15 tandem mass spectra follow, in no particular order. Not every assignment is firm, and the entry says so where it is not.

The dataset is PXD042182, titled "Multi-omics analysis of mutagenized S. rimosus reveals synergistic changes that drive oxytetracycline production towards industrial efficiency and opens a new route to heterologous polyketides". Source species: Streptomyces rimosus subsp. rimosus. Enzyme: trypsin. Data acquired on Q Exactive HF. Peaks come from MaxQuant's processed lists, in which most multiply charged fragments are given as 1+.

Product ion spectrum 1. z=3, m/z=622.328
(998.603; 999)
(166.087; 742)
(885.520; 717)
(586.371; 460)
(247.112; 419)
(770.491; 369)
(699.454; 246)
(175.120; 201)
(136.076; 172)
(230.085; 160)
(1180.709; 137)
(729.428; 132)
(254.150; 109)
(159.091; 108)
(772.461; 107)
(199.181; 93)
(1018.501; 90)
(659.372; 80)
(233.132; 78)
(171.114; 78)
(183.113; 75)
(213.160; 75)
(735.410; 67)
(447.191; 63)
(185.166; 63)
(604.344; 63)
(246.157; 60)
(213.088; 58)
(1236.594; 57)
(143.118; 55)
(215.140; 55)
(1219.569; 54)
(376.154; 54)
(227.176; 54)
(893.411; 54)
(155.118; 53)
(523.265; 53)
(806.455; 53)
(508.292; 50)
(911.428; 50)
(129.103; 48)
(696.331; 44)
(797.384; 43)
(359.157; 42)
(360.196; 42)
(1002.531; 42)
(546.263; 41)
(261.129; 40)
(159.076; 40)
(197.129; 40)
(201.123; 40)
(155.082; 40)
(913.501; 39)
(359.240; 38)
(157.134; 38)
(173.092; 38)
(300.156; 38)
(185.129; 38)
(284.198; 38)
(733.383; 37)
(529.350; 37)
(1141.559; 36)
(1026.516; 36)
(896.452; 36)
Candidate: IHPDAPEIWAQVVYAR (prob. 90%)
Backbone bonds with an ion: 4 of 15
Fragment annotation:
y1	175.120
y2	246.157
y4	508.292
y7	806.455
Imm-Y	136.076
Imm-W	159.091

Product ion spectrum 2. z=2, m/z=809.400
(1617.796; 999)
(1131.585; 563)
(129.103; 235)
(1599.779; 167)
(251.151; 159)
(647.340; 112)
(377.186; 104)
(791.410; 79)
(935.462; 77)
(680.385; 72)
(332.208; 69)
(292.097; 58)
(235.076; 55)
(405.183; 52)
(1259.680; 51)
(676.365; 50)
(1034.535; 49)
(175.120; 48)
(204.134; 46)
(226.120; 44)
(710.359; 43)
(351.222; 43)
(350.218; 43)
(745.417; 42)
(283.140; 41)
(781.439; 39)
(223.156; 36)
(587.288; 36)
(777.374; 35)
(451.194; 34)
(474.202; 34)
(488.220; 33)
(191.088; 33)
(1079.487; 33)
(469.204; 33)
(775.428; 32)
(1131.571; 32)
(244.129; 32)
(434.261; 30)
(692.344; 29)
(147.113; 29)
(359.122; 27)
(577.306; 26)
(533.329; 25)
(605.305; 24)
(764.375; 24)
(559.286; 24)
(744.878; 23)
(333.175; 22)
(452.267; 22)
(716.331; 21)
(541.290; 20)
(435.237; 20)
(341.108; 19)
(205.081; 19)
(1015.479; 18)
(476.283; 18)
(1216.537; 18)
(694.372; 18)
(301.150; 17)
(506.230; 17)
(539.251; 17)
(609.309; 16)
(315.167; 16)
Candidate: EGGDKPVC(cam)VAETLSR (prob. 99%)
Backbone bonds with an ion: 9 of 14
Fragment annotation:
y1	175.120
y4	476.283
y6	676.365
y7	775.428
y8	935.462
y9	1034.535
y10	1131.585
y11	1259.680
y14^2	744.878
b4	359.122
b4-H2O	341.108
b5-H2O	469.204
precursor	1617.796
internal GDK	301.150

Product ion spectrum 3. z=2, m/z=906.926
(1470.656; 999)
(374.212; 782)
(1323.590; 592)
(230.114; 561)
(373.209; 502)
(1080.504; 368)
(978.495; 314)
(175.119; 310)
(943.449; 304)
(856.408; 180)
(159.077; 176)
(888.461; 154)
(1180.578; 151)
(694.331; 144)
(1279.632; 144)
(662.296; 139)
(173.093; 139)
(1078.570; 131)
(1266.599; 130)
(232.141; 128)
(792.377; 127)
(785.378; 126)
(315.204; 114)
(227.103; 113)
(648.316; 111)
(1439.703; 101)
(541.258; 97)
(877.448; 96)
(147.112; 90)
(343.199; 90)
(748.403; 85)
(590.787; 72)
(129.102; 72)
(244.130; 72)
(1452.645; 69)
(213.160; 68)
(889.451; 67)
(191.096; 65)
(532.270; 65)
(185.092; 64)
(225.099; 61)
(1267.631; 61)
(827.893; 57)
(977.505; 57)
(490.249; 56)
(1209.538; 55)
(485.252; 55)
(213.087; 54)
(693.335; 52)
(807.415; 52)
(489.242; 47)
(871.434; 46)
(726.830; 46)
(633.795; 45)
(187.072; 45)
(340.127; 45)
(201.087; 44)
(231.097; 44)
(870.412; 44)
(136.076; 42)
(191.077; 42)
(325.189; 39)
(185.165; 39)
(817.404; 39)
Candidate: TGAIFGGEHSAHYYFR (prob. 99%)
Backbone bonds with an ion: 13 of 15
Fragment annotation:
y1	175.119
y3	485.252
y4	648.316
y5	785.378
y6	856.408
y7	943.449
y8	1080.504
y9	1209.538
y10^2	633.795
y11	1323.590
y11^2	662.296
y12	1470.656
y13^2	792.377
y14^2	827.893
b2	159.077
b3	230.114
b4	343.199
b9	870.412
y12-H2O	1452.645
y12-H2O^2	726.830
b4-H2O	325.189
a4	315.204
internal GE	187.072
internal HS	225.099
Imm-Y	136.076

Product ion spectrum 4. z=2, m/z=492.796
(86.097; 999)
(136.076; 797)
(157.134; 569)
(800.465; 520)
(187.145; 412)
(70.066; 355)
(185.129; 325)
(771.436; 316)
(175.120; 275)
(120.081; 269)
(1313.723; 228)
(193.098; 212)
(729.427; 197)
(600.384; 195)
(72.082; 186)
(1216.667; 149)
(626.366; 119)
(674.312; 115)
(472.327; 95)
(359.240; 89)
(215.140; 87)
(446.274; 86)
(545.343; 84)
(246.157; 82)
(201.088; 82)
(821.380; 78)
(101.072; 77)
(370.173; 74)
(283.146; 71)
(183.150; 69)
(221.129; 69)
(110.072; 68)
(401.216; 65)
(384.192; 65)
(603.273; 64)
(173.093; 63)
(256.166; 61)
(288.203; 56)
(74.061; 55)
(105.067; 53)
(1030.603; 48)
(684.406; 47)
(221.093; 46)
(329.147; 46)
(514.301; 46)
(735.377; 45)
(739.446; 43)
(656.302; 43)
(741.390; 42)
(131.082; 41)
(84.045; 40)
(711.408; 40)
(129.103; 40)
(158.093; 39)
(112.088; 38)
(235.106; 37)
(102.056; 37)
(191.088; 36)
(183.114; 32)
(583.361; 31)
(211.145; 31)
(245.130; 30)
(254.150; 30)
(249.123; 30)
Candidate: ALAEQLLAR (prob. 99%)
Backbone bonds with an ion: 7 of 8
Fragment annotation:
y1	175.120
y2	246.157
y3	359.240
y4	472.327
y5	600.384
y6	729.427
y7	800.465
b2	185.129
b3	256.166
y1-NH3	158.093
y5-NH3	583.361
a2	157.134
internal AE-CO	173.093
internal AE	201.088
internal AEQ	329.147
Imm-E-H2O	84.045
Imm-L/I	86.097
Imm-Q	101.072
Imm-E	102.056
Imm-R-NH3	112.088

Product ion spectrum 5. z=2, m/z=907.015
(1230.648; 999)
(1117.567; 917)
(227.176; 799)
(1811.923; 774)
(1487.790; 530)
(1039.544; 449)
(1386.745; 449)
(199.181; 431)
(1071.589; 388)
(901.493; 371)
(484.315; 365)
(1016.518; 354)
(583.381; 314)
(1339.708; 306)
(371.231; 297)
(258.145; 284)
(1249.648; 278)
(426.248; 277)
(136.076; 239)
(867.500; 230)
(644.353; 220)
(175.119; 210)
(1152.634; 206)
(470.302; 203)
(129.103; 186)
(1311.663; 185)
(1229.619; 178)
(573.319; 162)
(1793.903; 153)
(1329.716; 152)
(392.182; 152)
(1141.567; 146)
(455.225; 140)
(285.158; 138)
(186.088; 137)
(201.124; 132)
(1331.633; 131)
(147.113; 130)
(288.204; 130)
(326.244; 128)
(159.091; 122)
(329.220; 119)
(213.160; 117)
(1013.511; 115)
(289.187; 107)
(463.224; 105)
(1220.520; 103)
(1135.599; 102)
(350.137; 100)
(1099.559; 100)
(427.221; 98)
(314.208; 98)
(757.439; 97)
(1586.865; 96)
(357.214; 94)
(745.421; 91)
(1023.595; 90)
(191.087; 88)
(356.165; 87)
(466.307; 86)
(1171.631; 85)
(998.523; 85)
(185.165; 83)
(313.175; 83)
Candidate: ILVTGVITDGSIAFHAAK (prob. 99%)
Backbone bonds with an ion: 14 of 17
Fragment annotation:
y1	147.113
y3	289.187
y4	426.248
y5	573.319
y6	644.353
y7	757.439
y9	901.493
y10	1016.518
y11	1117.567
y12	1230.648
y13	1329.716
y14	1386.745
y15	1487.790
y16	1586.865
b2	227.176
b3	326.244
b5	484.315
b6	583.381
y1-H2O	129.103
y2-NH3	201.124
y11-H2O	1099.559
b5-H2O	466.307
a2	199.181
internal LV-CO	185.165
internal LV	213.160
internal VTG	258.145
internal LVT	314.208
internal VTGV	357.214
internal LVTG	371.231

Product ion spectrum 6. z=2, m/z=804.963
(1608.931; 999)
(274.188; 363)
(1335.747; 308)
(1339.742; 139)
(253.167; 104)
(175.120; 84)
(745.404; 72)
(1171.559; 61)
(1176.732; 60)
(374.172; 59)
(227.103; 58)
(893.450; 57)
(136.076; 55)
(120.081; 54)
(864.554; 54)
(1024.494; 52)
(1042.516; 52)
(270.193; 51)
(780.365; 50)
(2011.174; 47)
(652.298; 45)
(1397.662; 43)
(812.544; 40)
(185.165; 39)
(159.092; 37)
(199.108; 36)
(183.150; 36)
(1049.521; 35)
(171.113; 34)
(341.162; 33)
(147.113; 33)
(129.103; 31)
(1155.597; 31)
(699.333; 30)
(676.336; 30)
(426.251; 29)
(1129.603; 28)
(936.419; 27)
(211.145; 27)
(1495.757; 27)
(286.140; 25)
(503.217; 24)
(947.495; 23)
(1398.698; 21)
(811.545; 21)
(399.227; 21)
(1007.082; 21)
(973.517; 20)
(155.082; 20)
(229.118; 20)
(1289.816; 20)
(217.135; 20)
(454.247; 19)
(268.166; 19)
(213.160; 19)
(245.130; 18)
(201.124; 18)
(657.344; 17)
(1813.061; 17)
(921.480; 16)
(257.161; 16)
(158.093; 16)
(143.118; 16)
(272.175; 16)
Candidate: LRPLGVIDAVWDVR (prob. 90%)
Backbone bonds with an ion: 6 of 13
Fragment annotation:
y1	175.120
y2	274.188
y6	745.404
y8	973.517
y10	1129.603
y12	1339.742
b2	270.193
b12	1335.747
y1-NH3	158.093
y2-NH3	257.161
y5-NH3	657.344
b2-NH3	253.167
precursor	1608.931
internal PLG	268.166
internal DAV	286.140
internal VIDA	399.227
Imm-W	159.092

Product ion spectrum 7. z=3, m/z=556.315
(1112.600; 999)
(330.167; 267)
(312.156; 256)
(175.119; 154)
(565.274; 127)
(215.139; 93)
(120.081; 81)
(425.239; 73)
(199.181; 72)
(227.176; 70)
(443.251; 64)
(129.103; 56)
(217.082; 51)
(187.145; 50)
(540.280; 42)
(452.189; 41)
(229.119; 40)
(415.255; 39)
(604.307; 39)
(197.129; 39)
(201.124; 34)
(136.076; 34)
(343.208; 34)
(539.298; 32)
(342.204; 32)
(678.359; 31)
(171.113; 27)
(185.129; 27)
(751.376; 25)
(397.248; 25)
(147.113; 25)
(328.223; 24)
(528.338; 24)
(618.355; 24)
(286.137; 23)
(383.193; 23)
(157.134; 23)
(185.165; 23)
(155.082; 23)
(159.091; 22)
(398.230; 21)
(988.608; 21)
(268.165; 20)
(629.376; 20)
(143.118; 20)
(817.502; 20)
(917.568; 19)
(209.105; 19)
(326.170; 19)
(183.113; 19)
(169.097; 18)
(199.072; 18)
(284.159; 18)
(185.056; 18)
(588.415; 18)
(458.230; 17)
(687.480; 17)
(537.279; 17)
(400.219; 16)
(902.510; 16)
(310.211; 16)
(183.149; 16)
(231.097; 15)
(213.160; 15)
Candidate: LPVHTVLGVFGANASGK (prob. 90%)
Backbone bonds with an ion: 5 of 16
Fragment annotation:
y1	147.113
y7	604.307
y8	751.376
b3	310.211
b8	817.502
y1-H2O	129.103
b6-H2O	629.376
a2	183.149
Imm-F	120.081

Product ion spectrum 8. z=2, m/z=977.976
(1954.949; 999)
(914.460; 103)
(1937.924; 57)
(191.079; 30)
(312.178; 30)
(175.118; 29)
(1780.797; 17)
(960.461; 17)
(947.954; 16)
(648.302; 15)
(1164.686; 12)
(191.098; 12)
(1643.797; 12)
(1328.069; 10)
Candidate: AREEHAHLAEQIEEHR (prob. 60%)
Fragment annotation:
y1	175.118
y2	312.178
b14	1643.797
precursor	1954.949

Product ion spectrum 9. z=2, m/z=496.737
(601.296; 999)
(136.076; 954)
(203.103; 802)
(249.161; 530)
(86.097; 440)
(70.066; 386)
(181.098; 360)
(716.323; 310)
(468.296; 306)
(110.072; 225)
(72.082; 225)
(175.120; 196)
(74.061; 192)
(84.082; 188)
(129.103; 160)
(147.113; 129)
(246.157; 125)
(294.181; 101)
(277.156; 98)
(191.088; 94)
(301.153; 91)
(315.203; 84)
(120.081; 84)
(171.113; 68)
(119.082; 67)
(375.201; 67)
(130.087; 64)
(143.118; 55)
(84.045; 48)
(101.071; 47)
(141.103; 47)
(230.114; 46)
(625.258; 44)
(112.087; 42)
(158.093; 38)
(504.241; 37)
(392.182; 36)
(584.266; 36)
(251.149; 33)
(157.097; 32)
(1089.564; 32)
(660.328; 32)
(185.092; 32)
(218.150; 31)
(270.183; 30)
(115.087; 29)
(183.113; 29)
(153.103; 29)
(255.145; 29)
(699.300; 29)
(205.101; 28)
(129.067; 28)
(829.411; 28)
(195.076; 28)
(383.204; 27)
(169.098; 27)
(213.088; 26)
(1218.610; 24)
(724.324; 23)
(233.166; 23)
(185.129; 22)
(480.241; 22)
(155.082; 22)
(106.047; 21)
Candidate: YLDPEEAR (prob. 99%)
Backbone bonds with an ion: 7 of 7
Fragment annotation:
y1	175.120
y2	246.157
y3	375.201
y4	504.241
y5	601.296
y5^2	301.153
y6	716.323
y7	829.411
b2	277.156
b3	392.182
y1-NH3	158.093
y5-NH3	584.266
y6-NH3	699.300
a2	249.161
internal DP-CO	185.092
internal DP	213.088
Imm-P	70.066
Imm-E-H2O	84.045
Imm-L/I	86.097
Imm-R-NH3	112.087
Imm-Y	136.076

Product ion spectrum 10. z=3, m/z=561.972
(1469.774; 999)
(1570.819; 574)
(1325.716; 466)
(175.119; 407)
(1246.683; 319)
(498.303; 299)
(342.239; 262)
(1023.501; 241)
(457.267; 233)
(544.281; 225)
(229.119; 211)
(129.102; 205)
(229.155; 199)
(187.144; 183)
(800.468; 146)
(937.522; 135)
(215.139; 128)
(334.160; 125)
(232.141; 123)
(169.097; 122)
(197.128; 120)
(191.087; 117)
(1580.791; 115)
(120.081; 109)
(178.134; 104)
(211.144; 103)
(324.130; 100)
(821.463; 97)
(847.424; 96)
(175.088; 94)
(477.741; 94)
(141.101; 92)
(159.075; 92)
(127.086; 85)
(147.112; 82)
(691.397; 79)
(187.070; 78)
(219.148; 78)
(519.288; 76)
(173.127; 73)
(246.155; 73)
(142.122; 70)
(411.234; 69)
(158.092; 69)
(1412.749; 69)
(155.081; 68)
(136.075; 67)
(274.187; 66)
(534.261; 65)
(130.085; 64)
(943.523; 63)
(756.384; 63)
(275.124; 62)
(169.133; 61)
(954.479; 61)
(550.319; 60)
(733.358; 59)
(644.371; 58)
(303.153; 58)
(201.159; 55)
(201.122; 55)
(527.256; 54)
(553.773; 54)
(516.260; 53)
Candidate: LTGSPERPVLTTAEGR (prob. 99%)
Backbone bonds with an ion: 8 of 15
Fragment annotation:
y1	175.119
y2	232.141
y9	943.523
y10^2	550.319
y12	1325.716
y13	1412.749
y14	1469.774
y15	1570.819
b2	215.139
y1-NH3	158.092
b2-H2O	197.128
a2	187.144

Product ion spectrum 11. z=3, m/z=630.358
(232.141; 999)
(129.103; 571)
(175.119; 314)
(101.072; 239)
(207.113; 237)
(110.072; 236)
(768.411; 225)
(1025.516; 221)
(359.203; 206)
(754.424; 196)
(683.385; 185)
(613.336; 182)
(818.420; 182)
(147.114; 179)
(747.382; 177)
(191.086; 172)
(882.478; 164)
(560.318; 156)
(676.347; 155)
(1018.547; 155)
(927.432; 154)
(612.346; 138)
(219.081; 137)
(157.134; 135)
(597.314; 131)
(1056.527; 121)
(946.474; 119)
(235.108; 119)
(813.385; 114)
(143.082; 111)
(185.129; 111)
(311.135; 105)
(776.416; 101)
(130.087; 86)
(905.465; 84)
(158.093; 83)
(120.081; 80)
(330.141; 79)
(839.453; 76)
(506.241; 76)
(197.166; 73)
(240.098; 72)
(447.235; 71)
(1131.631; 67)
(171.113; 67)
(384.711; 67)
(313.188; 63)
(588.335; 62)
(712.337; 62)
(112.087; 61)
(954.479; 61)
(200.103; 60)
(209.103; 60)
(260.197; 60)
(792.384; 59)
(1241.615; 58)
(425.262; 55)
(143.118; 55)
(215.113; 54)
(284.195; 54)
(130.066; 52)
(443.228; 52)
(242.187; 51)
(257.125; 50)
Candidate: RQKVIEAAAPAAPAEAAPK (prob. 60%)
Fragment annotation:
y1	147.114
y7	683.385
y8	754.424
y1-H2O	129.103
y1-NH3	130.087
y10-NH3	905.465
Imm-Q	101.072
Imm-R-NH3	112.087

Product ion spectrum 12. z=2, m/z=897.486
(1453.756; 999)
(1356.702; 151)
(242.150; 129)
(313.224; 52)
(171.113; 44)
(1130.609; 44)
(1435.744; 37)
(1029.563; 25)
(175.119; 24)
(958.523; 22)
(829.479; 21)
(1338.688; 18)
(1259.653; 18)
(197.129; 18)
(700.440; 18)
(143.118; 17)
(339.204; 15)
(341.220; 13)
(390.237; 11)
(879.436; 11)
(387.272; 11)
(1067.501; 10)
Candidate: LGAVPPETAEEALELVR (prob. 99%)
Backbone bonds with an ion: 12 of 16
Fragment annotation:
y1	175.119
y3	387.272
y6	700.440
y7	829.479
y8	958.523
y9	1029.563
y10	1130.609
y11	1259.653
y12	1356.702
y13	1453.756
b2	171.113
b3	242.150
b4	341.220
y12-H2O	1338.688
y13-H2O	1435.744
a2	143.118
a4	313.224
internal VP	197.129

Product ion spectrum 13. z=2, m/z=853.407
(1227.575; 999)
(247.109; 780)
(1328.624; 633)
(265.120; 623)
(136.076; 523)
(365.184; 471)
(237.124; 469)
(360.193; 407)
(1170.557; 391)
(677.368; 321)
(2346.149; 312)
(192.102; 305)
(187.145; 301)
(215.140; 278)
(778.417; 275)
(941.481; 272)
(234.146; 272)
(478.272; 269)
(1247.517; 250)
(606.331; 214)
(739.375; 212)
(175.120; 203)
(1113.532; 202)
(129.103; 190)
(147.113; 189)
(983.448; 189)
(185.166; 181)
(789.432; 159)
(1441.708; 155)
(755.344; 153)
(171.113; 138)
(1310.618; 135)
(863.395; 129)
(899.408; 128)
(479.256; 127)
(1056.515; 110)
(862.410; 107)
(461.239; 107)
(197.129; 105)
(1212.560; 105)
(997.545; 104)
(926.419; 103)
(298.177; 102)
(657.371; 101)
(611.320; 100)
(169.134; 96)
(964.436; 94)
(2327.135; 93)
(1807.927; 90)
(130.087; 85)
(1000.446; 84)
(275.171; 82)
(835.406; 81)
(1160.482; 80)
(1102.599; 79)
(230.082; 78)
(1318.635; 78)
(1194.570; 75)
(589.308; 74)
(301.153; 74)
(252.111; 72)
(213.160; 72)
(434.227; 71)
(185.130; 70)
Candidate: YTLTGGGDYTAQIMSK (prob. 99%)
Backbone bonds with an ion: 14 of 15
Fragment annotation:
y1	147.113
y2	234.146
y3	365.184
y4	478.272
y5	606.331
y6	677.368
y7	778.417
y8	941.481
y9	1056.515
y10	1113.532
y11	1170.557
y12	1227.575
y13	1328.624
y14	1441.708
b2	265.120
b4	479.256
y1-H2O	129.103
y1-NH3	130.087
y5-NH3	589.308
y13-H2O	1310.618
b2-H2O	247.109
b3-H2O	360.193
b4-H2O	461.239
a2	237.124
internal TL-CO	187.145
internal TL-H2O	197.129
internal TL	215.140
internal TAQ	301.153
Imm-Y	136.076

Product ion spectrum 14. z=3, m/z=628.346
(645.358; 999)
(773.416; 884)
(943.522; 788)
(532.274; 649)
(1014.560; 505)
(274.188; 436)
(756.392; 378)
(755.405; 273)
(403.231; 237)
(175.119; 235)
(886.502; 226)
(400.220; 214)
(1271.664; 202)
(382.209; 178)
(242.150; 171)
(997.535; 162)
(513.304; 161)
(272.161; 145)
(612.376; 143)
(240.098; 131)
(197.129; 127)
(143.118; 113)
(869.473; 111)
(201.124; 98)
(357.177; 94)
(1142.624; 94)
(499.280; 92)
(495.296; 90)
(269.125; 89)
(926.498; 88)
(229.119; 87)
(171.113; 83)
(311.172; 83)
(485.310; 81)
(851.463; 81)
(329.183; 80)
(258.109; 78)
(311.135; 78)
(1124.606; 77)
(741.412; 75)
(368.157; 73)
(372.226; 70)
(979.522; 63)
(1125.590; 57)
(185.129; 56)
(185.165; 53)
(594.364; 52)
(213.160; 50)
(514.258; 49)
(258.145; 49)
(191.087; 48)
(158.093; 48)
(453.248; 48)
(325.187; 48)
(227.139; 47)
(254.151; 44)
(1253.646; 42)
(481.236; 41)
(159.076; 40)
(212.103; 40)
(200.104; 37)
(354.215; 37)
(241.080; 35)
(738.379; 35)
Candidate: AGLSALVEQAGLQLEEVR (prob. 99%)
Backbone bonds with an ion: 15 of 17
Fragment annotation:
y1	175.119
y2	274.188
y3	403.231
y4	532.274
y5	645.358
y6	773.416
y7	886.502
y8	943.522
y9	1014.560
y10	1142.624
y11	1271.664
b3	242.150
b4	329.183
b5	400.220
b6	513.304
b7	612.376
b8	741.412
b9	869.473
b11	997.535
y1-NH3	158.093
y4-H2O	514.258
y6-H2O	755.405
y6-NH3	756.392
y8-NH3	926.498
y10-H2O	1124.606
y10-NH3	1125.590
y11-H2O	1253.646
b4-H2O	311.172
b5-H2O	382.209
b6-H2O	495.296
b7-H2O	594.364
b9-H2O	851.463
b11-H2O	979.522
a5	372.226
a6	485.310
internal GL-CO	143.118
internal SA	159.076
internal GL	171.113
internal AL	185.129
internal LV-CO	185.165
internal QA	200.104
internal LS	201.124
internal LV	213.160
internal VE	229.119
internal EQ-H2O	240.098
internal LSA-H2O	254.151
internal EQ	258.109
internal GLS	258.145
internal LSA	272.161
internal VEQ	357.177

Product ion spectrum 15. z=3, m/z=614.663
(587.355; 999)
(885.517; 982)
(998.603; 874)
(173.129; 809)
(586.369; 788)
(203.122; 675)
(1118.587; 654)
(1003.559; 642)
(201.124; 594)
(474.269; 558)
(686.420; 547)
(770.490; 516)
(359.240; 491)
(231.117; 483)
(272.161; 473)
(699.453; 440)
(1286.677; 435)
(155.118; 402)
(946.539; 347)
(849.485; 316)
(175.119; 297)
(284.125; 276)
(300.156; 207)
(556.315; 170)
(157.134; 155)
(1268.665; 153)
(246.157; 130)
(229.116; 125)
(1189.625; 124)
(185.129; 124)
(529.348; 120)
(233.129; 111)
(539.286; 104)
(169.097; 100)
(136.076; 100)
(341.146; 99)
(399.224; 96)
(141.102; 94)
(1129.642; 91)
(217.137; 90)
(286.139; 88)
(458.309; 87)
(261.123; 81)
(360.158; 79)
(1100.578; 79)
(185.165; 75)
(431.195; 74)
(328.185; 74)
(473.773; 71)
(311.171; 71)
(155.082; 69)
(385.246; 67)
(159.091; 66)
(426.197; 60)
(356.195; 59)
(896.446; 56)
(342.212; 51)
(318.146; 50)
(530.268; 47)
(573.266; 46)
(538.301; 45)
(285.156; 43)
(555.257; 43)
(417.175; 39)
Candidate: SLAIGNPADGPYVLDIAR (prob. 99%)
Backbone bonds with an ion: 15 of 17
Fragment annotation:
y1	175.119
y2	246.157
y3	359.240
y4	474.269
y5	587.355
y6	686.420
y7	849.485
y8	946.539
y8^2	473.773
y9	1003.559
y10	1118.587
y11	1189.625
y12	1286.677
b2	201.124
b3	272.161
b4	385.246
b6	556.315
b10	896.446
y3-NH3	342.212
y10-H2O	1100.578
y12-H2O	1268.665
b6-H2O	538.301
b6-NH3	539.286
a2	173.129
internal PA-CO	141.102
internal GP	155.082
internal LA-CO	157.134
internal PA	169.097
internal LA	185.129
internal PY-CO	233.129
internal PY	261.123
internal PAD	284.125
internal IGN	285.156
internal DIA	300.156
internal GPY	318.146
internal VLD	328.185
internal PADG	341.146
internal AIGN	356.195
Imm-Y	136.076